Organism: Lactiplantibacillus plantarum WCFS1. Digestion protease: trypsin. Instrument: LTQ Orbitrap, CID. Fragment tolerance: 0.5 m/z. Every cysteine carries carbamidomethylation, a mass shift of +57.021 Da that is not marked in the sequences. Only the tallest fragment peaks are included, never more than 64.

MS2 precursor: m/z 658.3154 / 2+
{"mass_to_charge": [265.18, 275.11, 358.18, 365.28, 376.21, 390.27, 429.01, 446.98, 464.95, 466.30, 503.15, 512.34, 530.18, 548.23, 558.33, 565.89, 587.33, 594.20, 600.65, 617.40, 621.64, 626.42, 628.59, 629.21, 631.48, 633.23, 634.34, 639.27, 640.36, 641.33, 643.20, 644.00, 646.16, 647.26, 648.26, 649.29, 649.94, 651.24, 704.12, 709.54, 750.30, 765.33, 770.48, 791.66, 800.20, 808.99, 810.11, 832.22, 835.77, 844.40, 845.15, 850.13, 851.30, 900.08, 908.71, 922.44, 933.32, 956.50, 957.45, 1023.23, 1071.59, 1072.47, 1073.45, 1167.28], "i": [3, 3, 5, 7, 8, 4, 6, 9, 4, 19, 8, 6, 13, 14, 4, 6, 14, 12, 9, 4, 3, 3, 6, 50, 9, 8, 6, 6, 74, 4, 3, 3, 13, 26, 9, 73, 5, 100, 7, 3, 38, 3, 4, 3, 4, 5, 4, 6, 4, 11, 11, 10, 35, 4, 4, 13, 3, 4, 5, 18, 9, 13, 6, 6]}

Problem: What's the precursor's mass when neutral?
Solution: M = (m/z − 1.00728) × 2 = 1314.616 Da.

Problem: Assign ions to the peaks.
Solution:
a2 265.18
b2-H2O 275.11
y3 365.28
b4-H2O 446.98
b4 464.95
y4 466.30
y10++ 512.34
b5-H2O 548.23
y5 594.20
y6-H2O 633.23
b6-H2O 647.26
b6-H2O iso1 648.26
prec-H2O++ 649.29
y6 651.24
b7-H2O 704.12
y7 750.30
b8-H2O 832.22
b8 850.13
y8 851.30
y9 922.44
b9-H2O 933.32
y10 1023.23

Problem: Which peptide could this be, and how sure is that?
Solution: EYTATVGQTM(ox)AK (99%)

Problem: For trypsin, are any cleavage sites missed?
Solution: No, none.

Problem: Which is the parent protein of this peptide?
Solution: Lipase/esterase, subfamily of SGNH-hydrolases (lp_2960, F9US95), residues 218 to 229.

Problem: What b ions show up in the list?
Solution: b4 and b8.